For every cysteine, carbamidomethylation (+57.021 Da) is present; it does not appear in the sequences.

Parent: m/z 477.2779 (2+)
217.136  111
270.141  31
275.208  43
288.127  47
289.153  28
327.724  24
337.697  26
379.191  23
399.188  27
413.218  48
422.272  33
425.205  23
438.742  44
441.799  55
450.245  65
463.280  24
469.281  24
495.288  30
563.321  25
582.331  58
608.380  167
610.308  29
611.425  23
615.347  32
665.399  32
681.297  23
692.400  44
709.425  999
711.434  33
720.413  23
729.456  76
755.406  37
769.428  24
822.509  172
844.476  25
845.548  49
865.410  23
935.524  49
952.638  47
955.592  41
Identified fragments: 275.208 [y2], 422.272 [y3], 608.380 [y5], 709.425 [y6], 822.509 [y7], 692.400 [y6-NH3], 217.136 [a2]
Best candidate: MITSVFKK (confidence 99%)
Mods: none | Formula: C44H76N10O11S | Theoretical neutral mass: 952.5416 Da | Error: -0.3 ppm | Bond coverage: 5 of 7 | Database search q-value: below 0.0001 | Observed mass: 952.541 Da | Order taken from the database: S4-V5

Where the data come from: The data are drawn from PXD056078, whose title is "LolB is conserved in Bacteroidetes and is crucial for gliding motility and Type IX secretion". Taxon: Flavobacterium johnsoniae. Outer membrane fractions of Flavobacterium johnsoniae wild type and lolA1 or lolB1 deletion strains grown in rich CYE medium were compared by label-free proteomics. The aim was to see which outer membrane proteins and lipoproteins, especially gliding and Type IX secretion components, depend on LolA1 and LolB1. Enzymatic digestion was performed using trypsin. Acquisition was done on timsTOF Pro.